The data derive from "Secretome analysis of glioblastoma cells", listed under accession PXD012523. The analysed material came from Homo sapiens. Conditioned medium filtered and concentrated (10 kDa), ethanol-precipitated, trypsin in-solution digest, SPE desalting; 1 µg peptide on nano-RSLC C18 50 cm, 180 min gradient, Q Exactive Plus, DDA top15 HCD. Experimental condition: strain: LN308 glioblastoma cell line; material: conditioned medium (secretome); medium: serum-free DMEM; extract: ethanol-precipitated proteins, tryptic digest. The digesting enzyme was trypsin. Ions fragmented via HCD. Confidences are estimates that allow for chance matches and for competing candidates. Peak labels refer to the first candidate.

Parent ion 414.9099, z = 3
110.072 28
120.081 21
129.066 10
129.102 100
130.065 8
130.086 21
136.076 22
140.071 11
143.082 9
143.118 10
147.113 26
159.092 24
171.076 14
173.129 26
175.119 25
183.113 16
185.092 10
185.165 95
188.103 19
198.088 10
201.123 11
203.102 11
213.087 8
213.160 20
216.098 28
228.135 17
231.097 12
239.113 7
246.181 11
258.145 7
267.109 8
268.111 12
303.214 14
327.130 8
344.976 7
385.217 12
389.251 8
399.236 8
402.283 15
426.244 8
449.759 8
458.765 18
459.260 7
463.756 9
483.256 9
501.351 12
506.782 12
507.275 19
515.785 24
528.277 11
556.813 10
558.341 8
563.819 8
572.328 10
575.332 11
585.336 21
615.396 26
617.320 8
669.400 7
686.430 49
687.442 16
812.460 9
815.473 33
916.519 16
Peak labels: {"147.113": "y1", "303.214": "y2", "402.283": "y3", "501.351": "y4", "615.396": "y5", "686.430": "y6", "815.473": "y7", "916.519": "y8", "458.765": "y8++", "515.785": "y9++", "572.328": "y10++", "213.160": "b2", "129.102": "y1-H2O", "130.086": "y1-NH3", "669.400": "y6-NH3", "399.236": "y7-H2O++", "449.759": "y8-H2O++", "506.782": "y9-H2O++", "507.275": "y9-NH3++", "563.819": "y10-NH3++", "185.165": "a2", "188.103": "int NT-CO", "198.088": "int NT-H2O", "203.102": "int TE-CO", "213.087": "int TE-H2O", "216.098": "int NT", "228.135": "int LN", "231.097": "int TE"}
Call: VLNTEANVVRK
P(correct): 0.99
Matched intensity: 59% | Backbone bonds with an ion: 10 of 10 | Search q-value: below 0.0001 | Protein: Sulfhydryl oxidase 1 (QSOX1, O00391) | Taxon: Homo sapiens | Observed mass: 1241.708 Da